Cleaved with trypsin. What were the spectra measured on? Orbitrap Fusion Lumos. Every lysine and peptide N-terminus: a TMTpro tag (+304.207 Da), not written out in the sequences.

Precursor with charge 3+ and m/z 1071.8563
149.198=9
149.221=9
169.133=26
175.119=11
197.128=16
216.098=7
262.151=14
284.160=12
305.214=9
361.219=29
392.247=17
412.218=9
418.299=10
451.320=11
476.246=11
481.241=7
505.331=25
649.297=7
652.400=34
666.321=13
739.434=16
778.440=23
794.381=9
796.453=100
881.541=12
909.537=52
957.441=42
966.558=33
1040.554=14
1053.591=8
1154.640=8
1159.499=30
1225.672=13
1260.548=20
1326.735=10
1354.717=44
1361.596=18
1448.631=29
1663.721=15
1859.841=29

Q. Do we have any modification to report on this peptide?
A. Yes; oxidation to kynurenine on W23.

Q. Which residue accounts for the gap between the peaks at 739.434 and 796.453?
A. The gap equals 57.019 and corresponds to glycine (G), which has a residue mass of 57.021.

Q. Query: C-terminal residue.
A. R = arginine.

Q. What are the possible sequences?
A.
#1 SIFSGIGSTAEPVSQSTTSDYQW(kyn)DVSR: probable

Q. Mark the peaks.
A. 796.453 [b5] | 909.537 [b6] | 1354.717 [b11] | 957.441 [y7] | 652.400 [b3] | 966.558 [b7] | 1159.499 [y9] | 361.219 [y3] | 1448.631 [y12] | 1859.841 [y16] | 169.133 [internal PV-CO] | 505.331 [b2] | 778.440 [b5-H2O] | 1260.548 [y10] | 1361.596 [y11] | 392.247 [b1] | 197.128 [internal PV] | 739.434 [b4] | 1663.721 [y14] | 262.151 [y2] | 1225.672 [b10] | 666.321 [y5] | 284.160 [internal PVS] | 881.541 [a6] | 476.246 [y4] | 175.119 [y1] | 794.381 [y6] | 305.214 [intact tag] | 412.218 [internal PVSQ] | 1154.640 [b9] | 1053.591 [b8] | 216.098 [internal SQ] | 649.297 [y5-NH3]

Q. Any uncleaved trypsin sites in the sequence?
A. No missed cleavages.